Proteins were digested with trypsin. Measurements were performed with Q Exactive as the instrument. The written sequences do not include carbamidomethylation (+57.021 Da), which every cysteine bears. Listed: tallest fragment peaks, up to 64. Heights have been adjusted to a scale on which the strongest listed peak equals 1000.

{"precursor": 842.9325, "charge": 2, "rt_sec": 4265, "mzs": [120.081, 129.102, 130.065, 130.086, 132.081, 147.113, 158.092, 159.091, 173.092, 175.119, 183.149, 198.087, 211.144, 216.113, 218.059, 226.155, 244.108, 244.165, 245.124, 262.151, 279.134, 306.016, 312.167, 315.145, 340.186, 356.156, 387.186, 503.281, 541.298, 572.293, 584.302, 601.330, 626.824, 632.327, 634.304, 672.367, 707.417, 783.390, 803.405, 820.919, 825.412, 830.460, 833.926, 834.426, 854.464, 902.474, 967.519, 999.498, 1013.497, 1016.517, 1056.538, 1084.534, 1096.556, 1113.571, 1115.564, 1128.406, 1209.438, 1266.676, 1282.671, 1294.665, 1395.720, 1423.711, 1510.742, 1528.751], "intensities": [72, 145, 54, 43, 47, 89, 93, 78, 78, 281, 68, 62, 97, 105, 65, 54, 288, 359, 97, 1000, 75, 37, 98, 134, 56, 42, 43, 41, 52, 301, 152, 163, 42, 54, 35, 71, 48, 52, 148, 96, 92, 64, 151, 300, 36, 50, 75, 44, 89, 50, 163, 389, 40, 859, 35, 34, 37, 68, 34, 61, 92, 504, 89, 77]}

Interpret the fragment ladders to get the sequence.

Precursor (2+) at m/z 842.9325: neutral mass 1683.850 Da.

In the y series, reading runs from the C-terminus and begins at water plus a proton (19.018):
y1 175.119: +156.101 = R
y2 262.151: +87.032 = S
y? 601.330: +339.179 = a gap, left open
y? 672.367: +71.037 = A
y? 803.405: +131.038 = M
y? 902.474: +99.069 = V
y? 1016.517: +114.043 = N
y? 1113.571: +97.054 = P
Subtract the last y ion from the whole peptide (MH+): 571.29 = a gap, left open

The b ions, taken from the N-terminus, build up from a proton (1.007):
b2 244.108: +243.101 = a gap, perhaps D + Q, or E + N, or G + W
b3 315.145: +71.037 = A
b5 572.293: +257.148 = a gap, perhaps E + K, or R + T
b7 783.390: +211.097 = a gap, perhaps N + P
b9 1013.497: +230.107 = a gap, perhaps E + T, or M + V
b10 1084.534: +71.037 = A
b12 1294.665: +210.131 = a gap, perhaps L/I + P
b13 1423.711: +129.046 = E
b14 1510.742: +87.031 = S
Gap from the last b ion to MH+ - H2O: 156.11 = R

Sequence with mass gaps: (243.101 Da)A(257.148 Da)PNVMA(210.131 Da)ESR.

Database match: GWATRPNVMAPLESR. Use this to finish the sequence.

GW weighs 243.101, for the gap of 243.101.
TR weighs 257.149, for the gap of 257.148.
PL weighs 210.137, for the gap of 210.131.
Calculated mass 1683.852 Da; observed 1683.850 Da.

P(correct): 0.99
Annotation: 158.092 [y1-NH3], 159.091 [immonium W], 173.092 [int. AT], 175.119 [y1], 183.149 [int. PL-CO], 211.144 [int. PL], 216.113 [a2], 244.108 [b2], 245.124 [y2-NH3], 262.151 [y2], 315.145 [b3], 340.186 [int. PLE], 572.293 [b5], 584.302 [y5-NH3], 601.330 [y5], 626.824 [y11-NH3(2+)], 672.367 [y6], 783.390 [b7], 803.405 [y7], 833.926 [prec-H2O(2+)], 834.426 [prec-NH3(2+)], 902.474 [y8], 999.498 [y9-NH3], 1013.497 [b9], 1016.517 [y9], 1056.538 [a10], 1084.534 [b10], 1113.571 [y10], 1266.676 [a12], 1294.665 [b12], 1395.720 [a13], 1423.711 [b13], 1510.742 [b14]